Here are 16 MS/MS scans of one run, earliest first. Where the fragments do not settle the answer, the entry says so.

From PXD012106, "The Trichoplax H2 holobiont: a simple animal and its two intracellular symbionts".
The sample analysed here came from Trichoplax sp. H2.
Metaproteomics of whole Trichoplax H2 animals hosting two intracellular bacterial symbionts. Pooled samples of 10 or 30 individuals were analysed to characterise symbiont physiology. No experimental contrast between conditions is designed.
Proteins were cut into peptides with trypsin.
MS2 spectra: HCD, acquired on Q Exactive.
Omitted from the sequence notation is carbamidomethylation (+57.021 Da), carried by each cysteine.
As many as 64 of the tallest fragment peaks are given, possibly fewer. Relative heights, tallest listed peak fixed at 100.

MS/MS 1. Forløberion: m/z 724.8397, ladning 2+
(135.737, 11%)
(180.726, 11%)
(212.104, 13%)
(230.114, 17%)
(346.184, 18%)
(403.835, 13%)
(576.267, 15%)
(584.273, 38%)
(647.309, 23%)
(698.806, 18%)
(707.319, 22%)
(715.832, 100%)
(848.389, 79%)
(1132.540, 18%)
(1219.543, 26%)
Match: QTSGNLSNATEGNR - probable
Modified residues: none; Explained intensity: 83%; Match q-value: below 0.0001
Ion assignments: {"b2-H2O": 212.104, "b2": 230.114, "y3": 346.184, "y5": 576.267, "b6-NH3": 584.273, "y6": 647.309, "precursor-H2O²⁺": 715.832, "y8": 848.389, "y11": 1132.540, "y12": 1219.543}

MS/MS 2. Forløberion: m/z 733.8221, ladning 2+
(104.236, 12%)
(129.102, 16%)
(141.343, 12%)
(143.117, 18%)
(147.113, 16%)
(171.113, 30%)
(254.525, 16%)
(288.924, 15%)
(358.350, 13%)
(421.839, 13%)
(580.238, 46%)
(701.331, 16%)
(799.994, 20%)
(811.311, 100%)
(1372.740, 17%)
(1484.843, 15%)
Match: AVTGNNVCADCGTK - probable
Modified residues: only the fixed ones; Explained intensity: 60%; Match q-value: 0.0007
Ion assignments: {"y1-H2O": 129.102, "a2": 143.117, "y1": 147.113, "b2": 171.113, "y5": 580.238, "y7": 811.311}

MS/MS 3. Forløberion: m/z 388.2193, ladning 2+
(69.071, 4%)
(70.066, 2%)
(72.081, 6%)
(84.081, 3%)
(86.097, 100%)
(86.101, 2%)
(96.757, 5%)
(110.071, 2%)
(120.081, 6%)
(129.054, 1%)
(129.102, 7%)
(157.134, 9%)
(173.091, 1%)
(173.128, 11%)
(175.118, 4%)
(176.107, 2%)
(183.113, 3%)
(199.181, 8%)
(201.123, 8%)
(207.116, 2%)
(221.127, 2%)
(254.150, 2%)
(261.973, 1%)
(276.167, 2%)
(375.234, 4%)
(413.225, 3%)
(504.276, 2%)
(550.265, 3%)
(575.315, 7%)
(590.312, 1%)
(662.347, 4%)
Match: ISAEVTR - confident
Modified residues: none; Explained intensity: 71%; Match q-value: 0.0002
Ion assignments: {"imm V": 72.081, "imm L/I": 86.097, "a2": 173.128, "y1": 175.118, "b2-H2O": 183.113, "b2": 201.123, "b3-H2O": 254.150, "y2": 276.167, "y3": 375.234, "y4": 504.276, "y5": 575.315, "y6": 662.347}

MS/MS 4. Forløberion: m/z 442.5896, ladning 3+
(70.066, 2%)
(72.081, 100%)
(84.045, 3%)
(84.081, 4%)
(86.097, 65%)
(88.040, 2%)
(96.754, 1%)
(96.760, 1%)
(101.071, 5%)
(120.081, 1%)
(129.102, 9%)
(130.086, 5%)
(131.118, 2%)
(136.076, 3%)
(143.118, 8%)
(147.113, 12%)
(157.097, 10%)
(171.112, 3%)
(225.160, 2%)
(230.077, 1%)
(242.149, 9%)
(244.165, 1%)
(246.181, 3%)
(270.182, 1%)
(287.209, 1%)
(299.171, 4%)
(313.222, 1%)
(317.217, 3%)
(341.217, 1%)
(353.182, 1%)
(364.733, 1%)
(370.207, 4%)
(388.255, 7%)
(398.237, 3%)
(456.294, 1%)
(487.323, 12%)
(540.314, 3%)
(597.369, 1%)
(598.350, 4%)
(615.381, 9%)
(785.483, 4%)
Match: QQIIGLIGPGSSR - possible
Ion assignments: {"imm P": 70.066, "imm Q-NH3": 84.045, "imm L/I": 86.097, "a1": 101.071, "int GLIG": 341.217, "b3-NH3": 353.182, "b3": 370.207, "b5": 540.314}
Looks chimeric with: VGLQVAAVK, 2+, precursor 442.78. Ions: y1 147.113, b2 157.097, y2 246.181, b3 270.182, y3 317.217, y4 388.255, b4 398.237, y5 487.323, y6 615.381, y8 785.483

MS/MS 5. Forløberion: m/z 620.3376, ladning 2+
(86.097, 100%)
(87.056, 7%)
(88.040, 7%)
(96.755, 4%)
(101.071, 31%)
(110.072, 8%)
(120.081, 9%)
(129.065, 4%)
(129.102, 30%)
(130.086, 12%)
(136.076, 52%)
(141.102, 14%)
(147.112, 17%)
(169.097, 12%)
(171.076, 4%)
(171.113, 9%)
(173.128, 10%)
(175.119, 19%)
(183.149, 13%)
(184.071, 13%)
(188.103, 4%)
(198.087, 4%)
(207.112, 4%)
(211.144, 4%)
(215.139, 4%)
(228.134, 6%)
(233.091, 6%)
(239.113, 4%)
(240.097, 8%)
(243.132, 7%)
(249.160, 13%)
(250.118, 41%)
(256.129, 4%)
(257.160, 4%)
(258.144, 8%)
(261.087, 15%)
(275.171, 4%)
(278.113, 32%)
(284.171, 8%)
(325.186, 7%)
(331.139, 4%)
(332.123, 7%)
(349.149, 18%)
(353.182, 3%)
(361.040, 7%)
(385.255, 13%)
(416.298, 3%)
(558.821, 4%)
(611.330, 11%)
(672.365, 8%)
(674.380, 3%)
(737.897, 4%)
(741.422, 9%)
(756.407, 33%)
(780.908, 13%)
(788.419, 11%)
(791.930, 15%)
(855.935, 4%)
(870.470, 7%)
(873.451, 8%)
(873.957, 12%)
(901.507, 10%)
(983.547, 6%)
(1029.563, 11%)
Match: QQLENIEPLR - confident
Modified residues: none; Explained intensity: 28%; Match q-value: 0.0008
Ion assignments: {"imm L/I": 86.097, "imm N": 87.056, "a1": 101.071, "y1": 175.119, "b2-H2O": 239.113, "b2-NH3": 240.097, "b3-NH3": 353.182, "y3": 385.255, "precursor-H2O²⁺": 611.330, "y6": 741.422, "y7": 870.470, "y8": 983.547}
Looks chimeric with: NYAPASNLQLNEEIKR, 3+, precursor 620.66. Ions: b2 278.113, b3 349.149, y3 416.298, y5 674.380, y6 788.419, y7 901.507, y8 1029.563

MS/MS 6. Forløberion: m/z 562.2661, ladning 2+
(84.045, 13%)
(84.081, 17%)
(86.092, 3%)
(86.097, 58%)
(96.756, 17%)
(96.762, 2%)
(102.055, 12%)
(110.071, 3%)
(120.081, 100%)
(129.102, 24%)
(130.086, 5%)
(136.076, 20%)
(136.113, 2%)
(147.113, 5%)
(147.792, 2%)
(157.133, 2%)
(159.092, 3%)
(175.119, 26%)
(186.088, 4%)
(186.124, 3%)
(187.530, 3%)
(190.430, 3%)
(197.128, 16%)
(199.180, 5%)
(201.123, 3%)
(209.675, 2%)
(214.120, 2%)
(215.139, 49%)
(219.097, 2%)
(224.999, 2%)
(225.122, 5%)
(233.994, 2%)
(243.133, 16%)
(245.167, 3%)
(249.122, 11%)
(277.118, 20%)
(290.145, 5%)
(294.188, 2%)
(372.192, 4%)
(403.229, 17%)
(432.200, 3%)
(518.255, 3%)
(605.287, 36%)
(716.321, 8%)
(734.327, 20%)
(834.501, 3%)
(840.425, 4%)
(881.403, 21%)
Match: ELFESDIDR - confident
Modified residues: none; Explained intensity: 72%; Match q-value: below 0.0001
Ion assignments: {"imm E-H2O": 84.045, "imm L/I": 86.097, "a1": 102.055, "imm F": 120.081, "y1": 175.119, "a2": 215.139, "b2-H2O": 225.122, "b2": 243.133, "int FE-CO": 249.122, "int FE": 277.118, "y2": 290.145, "b3-H2O": 372.192, "y3": 403.229, "y7-H2O²⁺": 432.200, "y4": 518.255, "y5": 605.287, "y6-H2O": 716.321, "y6": 734.327, "y7": 881.403}

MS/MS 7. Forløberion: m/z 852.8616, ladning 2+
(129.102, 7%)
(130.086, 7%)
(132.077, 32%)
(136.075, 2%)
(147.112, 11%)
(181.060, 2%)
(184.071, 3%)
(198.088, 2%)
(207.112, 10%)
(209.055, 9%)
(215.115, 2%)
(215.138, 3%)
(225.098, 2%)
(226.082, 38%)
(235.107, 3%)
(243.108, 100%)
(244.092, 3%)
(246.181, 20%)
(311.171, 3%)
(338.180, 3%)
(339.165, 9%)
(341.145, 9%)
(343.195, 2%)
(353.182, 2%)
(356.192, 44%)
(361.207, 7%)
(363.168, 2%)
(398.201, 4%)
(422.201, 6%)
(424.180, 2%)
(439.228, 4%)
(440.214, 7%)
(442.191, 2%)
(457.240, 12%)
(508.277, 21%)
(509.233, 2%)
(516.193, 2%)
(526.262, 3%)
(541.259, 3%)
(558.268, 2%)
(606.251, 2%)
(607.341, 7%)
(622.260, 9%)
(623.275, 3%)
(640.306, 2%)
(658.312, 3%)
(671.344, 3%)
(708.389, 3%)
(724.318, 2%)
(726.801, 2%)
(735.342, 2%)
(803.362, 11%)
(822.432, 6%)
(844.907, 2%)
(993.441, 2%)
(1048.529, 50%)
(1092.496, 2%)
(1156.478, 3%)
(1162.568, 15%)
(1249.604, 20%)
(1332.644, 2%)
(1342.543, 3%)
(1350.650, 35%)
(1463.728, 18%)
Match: SFQDAYEELGGM[+15.9949]GER - probable
Modified residues: oxidation on M12; Explained intensity: 7%; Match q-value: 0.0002
Ion assignments: {"imm Y": 136.075, "a2": 207.112, "b2": 235.107, "b3": 363.168, "y8-NH3²⁺": 424.180, "y6": 622.260, "y7-CH4SO": 671.344, "y13-H2O²⁺": 726.801, "y7": 735.342, "y9": 993.441, "y10-CH4SO": 1092.496, "y10": 1156.478, "y12": 1342.543}

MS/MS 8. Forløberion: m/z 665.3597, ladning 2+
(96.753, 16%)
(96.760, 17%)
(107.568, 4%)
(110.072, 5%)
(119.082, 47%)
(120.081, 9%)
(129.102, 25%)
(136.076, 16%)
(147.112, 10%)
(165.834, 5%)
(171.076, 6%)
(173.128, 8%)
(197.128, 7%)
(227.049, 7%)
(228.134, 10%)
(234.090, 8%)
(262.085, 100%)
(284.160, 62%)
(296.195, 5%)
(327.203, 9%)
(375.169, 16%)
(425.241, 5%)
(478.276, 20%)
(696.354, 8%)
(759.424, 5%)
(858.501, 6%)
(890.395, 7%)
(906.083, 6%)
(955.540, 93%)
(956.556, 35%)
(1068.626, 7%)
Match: TCLPVVEAAEIK - probable
Modified residues: only the fixed ones; Explained intensity: 52%; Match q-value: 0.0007
Ion assignments: {"y1-H2O": 129.102, "y1": 147.112, "int PV": 197.128, "a2": 234.090, "b2": 262.085, "int PVV": 296.195, "b3": 375.169, "int PVVE": 425.241, "y9²⁺": 478.276, "y7": 759.424, "y9": 955.540, "y10": 1068.626}

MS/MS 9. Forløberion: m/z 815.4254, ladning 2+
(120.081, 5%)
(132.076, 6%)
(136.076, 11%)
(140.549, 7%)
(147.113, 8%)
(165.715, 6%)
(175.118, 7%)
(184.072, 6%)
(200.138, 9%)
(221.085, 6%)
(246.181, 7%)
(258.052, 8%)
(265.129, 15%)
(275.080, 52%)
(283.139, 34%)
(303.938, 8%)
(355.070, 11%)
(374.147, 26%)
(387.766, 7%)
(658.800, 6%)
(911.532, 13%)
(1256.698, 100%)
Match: NCVPFTPVQVEAIR - probable
Modified residues: only the fixed ones; Explained intensity: 59%; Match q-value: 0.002
Ion assignments: {"imm F": 120.081, "y1": 175.118, "b2-NH3": 258.052, "b2": 275.080, "b3": 374.147, "y8": 911.532, "y11": 1256.698}

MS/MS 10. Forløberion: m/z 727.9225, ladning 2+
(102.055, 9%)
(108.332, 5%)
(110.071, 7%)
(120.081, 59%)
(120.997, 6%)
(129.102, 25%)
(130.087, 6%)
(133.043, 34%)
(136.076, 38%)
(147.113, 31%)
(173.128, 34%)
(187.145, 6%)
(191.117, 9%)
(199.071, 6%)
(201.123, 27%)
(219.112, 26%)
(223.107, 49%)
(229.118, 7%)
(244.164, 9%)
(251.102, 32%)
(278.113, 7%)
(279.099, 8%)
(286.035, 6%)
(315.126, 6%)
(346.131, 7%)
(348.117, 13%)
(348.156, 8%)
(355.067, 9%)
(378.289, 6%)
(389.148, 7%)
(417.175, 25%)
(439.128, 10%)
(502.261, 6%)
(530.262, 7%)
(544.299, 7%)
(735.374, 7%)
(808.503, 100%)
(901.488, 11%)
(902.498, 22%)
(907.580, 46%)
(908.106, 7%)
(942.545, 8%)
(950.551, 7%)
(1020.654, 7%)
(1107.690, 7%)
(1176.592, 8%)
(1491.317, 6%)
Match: FAESIVPNPVIIR - probable
Modified residues: none; Explained intensity: 38%; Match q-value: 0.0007
Ion assignments: {"imm E": 102.055, "imm F": 120.081, "a2": 191.117, "b2": 219.112, "b3": 348.156, "b4-H2O": 417.175, "b5-H2O": 530.262, "y7": 808.503, "y8": 907.580, "y9": 1020.654, "y10": 1107.690}

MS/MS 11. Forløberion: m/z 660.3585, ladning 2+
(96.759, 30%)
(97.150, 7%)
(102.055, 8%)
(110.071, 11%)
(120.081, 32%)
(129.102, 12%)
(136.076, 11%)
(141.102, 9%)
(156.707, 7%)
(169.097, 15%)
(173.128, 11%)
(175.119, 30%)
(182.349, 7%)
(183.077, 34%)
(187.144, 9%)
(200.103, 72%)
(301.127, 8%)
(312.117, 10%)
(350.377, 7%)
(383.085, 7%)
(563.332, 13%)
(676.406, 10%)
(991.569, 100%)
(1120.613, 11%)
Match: AQEPAFLGLAFR - probable
Modified residues: none; Explained intensity: 73%; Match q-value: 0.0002
Ion assignments: {"imm E": 102.055, "imm F": 120.081, "int PA-CO": 141.102, "int PA": 169.097, "y1": 175.119, "b2-NH3": 183.077, "b2": 200.103, "b3-NH3": 312.117, "y5": 563.332, "y6": 676.406, "y9": 991.569, "y10": 1120.613}

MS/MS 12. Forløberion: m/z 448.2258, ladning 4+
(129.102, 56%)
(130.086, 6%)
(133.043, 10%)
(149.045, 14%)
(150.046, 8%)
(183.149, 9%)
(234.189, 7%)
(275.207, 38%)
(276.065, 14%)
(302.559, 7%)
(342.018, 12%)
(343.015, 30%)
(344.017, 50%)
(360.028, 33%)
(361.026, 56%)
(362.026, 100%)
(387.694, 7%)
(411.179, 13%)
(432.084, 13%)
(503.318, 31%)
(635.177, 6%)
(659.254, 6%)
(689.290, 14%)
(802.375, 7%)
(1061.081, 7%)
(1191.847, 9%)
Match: CLHMFLCDPILDKK - probable
Modified residues: only the fixed ones; Explained intensity: 31%; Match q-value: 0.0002
Ion assignments: {"y1-H2O": 129.102, "y1-NH3": 130.086, "a1": 133.043, "y2": 275.207, "b3": 411.179, "y4": 503.318, "b5": 689.290, "b6": 802.375}

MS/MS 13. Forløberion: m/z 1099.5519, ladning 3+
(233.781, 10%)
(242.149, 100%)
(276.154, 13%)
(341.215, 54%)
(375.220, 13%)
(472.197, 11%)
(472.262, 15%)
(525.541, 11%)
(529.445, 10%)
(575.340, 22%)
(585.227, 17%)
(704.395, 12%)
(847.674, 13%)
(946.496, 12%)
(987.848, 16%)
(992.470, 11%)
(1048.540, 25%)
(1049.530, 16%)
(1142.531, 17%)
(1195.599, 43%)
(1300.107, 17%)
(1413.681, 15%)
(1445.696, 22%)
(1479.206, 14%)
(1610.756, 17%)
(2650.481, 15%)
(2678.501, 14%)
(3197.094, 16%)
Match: IQVMAGVIDSPKEPVTDASYFACLETVVEK - probable
Modified residues: only the fixed ones; Explained intensity: 56%; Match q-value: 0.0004
Ion assignments: {"b2": 242.149, "y2": 276.154, "b3": 341.215, "y3": 375.220, "b4": 472.262, "y5": 575.340, "y6": 704.395, "y9": 1048.540, "y10": 1195.599, "y12": 1445.696}

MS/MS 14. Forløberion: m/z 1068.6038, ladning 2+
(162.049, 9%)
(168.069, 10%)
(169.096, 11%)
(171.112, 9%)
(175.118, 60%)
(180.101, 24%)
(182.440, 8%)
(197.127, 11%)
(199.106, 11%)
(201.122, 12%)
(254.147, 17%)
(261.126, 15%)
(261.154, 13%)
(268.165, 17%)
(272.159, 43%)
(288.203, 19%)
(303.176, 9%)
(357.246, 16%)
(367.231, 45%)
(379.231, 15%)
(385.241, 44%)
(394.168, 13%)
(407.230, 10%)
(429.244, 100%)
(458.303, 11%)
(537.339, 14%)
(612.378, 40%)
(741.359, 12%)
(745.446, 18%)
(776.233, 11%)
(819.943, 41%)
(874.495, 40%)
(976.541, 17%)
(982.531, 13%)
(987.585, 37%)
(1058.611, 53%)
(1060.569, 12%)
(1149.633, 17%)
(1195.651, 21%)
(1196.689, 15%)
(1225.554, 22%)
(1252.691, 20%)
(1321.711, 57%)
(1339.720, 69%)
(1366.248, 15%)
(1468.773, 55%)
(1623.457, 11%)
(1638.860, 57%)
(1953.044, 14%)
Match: IASLIGLESGHAIESSLAVLR - confident
Modified residues: none; Explained intensity: 65%; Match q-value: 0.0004
Ion assignments: {"int IG": 171.112, "y1": 175.118, "int SL": 201.122, "b3-H2O": 254.147, "b3": 272.159, "y2": 288.203, "a4": 357.246, "b4-H2O": 367.231, "b4": 385.241, "y4": 458.303, "b6-H2O": 537.339, "y7": 745.446, "y16²⁺": 819.943, "y8": 874.495, "y19²⁺": 976.541, "y9": 987.585, "y10": 1058.611, "b11-H2O": 1060.569, "b12": 1149.633, "y11": 1195.651, "y12": 1252.691, "y13-H2O": 1321.711, "y13": 1339.720, "y14": 1468.773, "y16": 1638.860}

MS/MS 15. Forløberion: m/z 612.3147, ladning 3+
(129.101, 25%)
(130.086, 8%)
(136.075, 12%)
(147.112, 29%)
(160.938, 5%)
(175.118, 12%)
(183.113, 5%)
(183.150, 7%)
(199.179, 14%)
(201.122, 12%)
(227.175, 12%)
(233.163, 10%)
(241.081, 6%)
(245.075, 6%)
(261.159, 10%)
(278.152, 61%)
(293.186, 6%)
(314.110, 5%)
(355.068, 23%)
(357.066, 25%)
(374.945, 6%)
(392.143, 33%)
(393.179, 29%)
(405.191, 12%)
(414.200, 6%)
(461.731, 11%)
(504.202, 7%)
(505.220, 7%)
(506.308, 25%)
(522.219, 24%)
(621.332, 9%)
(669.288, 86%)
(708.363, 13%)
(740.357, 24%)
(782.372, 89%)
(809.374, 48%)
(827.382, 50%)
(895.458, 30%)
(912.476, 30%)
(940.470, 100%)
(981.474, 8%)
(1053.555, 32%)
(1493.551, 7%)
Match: DRPIEESLILFEDMK - confident
Modified residues: none; Explained intensity: 81%; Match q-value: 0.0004
Ion assignments: {"y1-H2O": 129.101, "y1-NH3": 130.086, "y1": 147.112, "int SL-H2O": 183.113, "int LI-CO": 199.179, "int SL": 201.122, "int LI": 227.175, "int LF-CO": 233.163, "int ED": 245.075, "int LF": 261.159, "y2": 278.152, "int FED": 392.143, "y3": 393.179, "b7-H2O²⁺": 405.191, "b7²⁺": 414.200, "b8-H2O²⁺": 461.731, "y4": 522.219, "y5": 669.288, "b6": 740.357, "y6": 782.372, "b7-H2O": 809.374, "b7": 827.382, "y7": 895.458, "a8": 912.476, "b8": 940.470, "b9": 1053.555}

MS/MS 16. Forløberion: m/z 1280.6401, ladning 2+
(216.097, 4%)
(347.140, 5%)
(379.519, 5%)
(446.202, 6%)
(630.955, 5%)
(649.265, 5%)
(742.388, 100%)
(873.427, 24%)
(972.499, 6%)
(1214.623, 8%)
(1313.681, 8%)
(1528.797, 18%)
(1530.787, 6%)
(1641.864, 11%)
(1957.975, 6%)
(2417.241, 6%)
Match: MTNVASSEVLNTVLEVMPPFPER - probable
Modified residues: none; Explained intensity: 85%; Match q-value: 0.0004
Ion assignments: {"int TN": 216.097, "b3": 347.140, "b4": 446.202, "y6": 742.388, "y7": 873.427, "y8": 972.499, "y10": 1214.623, "y11": 1313.681, "y13": 1528.797, "y14": 1641.864}